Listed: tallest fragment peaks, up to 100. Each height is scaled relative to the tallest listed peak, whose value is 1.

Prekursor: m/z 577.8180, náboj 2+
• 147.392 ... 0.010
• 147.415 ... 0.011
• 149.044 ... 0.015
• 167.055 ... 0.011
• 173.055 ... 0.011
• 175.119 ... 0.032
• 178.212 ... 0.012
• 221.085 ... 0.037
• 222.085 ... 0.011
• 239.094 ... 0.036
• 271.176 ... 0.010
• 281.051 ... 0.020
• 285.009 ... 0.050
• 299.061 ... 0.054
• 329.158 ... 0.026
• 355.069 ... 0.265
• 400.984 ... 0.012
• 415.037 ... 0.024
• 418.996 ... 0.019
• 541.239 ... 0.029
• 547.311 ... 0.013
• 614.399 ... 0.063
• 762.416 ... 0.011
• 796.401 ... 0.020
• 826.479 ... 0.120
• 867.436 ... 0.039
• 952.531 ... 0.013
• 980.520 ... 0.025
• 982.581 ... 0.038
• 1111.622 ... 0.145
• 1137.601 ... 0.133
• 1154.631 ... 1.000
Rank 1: (+43.01)-ERPDAIAALR - likely
Precursor neutral mass: 1153.621 Da
Annotation: y1 at 175.119; y6 at 614.399; y8 at 826.479; y9 at 982.581; b1 at 173.055; b2 at 329.158; b4 at 541.239; b7 at 796.401; b8 at 867.436; b9 at 980.520; y2-NH3 at 271.176; parent at 1154.631

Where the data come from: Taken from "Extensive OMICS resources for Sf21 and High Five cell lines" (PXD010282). Organisms in this study: Spodoptera frugiperda and Trichoplusia ni. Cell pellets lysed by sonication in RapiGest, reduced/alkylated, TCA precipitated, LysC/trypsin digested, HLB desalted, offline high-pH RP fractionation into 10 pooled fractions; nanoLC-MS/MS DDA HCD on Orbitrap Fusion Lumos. Conditions of this sample: strain: High Five; material: cells; extract: tryptic peptides, high pH reversed-phase prefractionated; method: MaxQuant Andromeda peak list, HCD FTMS. Proteolytic enzyme: trypsin. Multiply charged fragments may be listed at their singly charged m/z, since the data were charge-deconvoluted.